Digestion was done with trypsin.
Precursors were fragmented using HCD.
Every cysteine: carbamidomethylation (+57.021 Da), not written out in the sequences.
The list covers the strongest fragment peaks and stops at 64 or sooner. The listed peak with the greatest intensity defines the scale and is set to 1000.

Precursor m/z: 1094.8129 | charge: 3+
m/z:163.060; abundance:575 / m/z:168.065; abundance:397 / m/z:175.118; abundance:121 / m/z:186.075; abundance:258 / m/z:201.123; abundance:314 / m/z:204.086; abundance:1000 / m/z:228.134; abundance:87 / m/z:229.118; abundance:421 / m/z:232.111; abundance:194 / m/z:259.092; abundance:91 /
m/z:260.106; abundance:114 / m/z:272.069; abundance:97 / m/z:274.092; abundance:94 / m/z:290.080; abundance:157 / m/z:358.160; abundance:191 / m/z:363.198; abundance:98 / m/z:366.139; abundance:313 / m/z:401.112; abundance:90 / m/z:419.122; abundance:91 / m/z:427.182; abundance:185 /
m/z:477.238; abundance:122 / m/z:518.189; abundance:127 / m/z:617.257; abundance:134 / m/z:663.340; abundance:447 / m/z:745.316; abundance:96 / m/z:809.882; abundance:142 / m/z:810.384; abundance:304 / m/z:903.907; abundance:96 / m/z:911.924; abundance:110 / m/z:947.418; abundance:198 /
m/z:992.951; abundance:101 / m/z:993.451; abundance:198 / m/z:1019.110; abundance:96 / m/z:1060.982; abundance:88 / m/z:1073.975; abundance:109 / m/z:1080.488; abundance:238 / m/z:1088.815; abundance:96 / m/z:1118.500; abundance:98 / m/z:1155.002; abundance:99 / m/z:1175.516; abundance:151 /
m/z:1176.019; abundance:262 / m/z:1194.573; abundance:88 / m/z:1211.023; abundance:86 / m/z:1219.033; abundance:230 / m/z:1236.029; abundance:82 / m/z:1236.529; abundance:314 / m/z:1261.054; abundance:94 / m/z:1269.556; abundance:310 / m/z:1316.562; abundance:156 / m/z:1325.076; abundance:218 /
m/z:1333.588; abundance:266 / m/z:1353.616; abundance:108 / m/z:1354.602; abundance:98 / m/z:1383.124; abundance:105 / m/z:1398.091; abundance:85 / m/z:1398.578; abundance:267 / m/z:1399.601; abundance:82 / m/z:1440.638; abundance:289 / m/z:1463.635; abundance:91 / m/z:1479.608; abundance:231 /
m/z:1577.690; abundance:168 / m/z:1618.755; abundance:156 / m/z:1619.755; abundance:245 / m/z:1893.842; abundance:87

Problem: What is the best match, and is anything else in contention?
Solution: VEECVQTSNN[+0.9840]NISTQHSCLSSQDSVNTSR
Conf.: 85%
Not ruled out: VEECVQTSN[+0.9840]NNISTQHSCLSSQDSVNTSR, 5%; VEECVQTSNNN[+0.9840]ISTQHSCLSSQDSVNTSR, 5%
The site of the modification is ambiguous.

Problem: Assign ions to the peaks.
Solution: 175.12 (y1), 201.12 (a2), 228.13 (int(VQ)), 229.12 (b2), 232.11 (int(CV-CO)), 259.09 (int(EE)), 260.11 (int(CV)), 272.07 (int(EC-H2O)), 290.08 (int(EC)), 358.16 (b3), 363.20 (y3), 401.11 (int(EEC-H2O)), 419.12 (int(EEC)), 477.24 (y4), 518.19 (b4), 617.26 (b5), 663.34 (y6), 745.32 (b6), 903.91 (y16++), 947.42 (y17++), 993.45 (y9), 1060.98 (y19++), 1080.49 (y10), 1088.82 (precursor-H2O+++), 1118.50 (y20++), 1175.52 (y21++), 1176.02 (y21++ M+1), 1219.03 (y22++), 1261.05 (y23-NH3++), 1269.56 (y23++), 1325.08 (y24-NH3++), 1333.59 (y24++), 1383.12 (y25++), 1440.64 (y13), 1893.84 (y17)